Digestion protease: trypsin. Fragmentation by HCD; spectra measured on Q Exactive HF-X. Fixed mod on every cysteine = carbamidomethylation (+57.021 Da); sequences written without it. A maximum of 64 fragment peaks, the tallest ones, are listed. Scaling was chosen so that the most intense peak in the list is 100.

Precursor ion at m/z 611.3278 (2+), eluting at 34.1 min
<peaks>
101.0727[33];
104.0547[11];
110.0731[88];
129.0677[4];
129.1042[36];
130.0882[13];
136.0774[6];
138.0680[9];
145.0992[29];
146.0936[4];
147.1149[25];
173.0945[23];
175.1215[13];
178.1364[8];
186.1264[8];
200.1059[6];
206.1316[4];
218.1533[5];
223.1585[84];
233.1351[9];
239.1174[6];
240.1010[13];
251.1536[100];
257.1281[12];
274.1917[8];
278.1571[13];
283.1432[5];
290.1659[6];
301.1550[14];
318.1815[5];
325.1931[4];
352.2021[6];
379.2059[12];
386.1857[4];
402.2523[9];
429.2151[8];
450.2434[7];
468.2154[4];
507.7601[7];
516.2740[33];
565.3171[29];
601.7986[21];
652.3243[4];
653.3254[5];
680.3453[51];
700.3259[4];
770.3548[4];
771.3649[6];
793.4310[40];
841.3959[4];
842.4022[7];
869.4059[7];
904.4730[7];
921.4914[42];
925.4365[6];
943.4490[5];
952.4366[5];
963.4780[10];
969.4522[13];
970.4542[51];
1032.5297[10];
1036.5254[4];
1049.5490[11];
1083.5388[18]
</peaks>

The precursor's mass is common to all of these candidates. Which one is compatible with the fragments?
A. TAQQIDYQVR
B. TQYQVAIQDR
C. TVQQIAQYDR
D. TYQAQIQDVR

A, which is TAQQIDYQVR.

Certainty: probable
Explained peaks: 101.0727 imm(Q), 136.0774 imm(Y), 145.0992 a2, 173.0945 b2, 175.1215 y1, 274.1917 y2, 283.1432 b3-H2O, 301.1550 b3, 402.2523 y3, 429.2151 b4, 516.2740 y8-H2O^2, 565.3171 y4, 680.3453 y5, 793.4310 y6, 904.4730 y7-NH3, 921.4914 y7, 1032.5297 y8-NH3, 1049.5490 y8
Probable second peptide in the scan: HLTTDMAATMK [z=2] - 147.1149 y1, 251.1536 b2, 278.1571 y2, 352.2021 b3, 379.2059 y3, 450.2434 y4, 652.3243 y6, 841.3959 b8, 969.4522 y9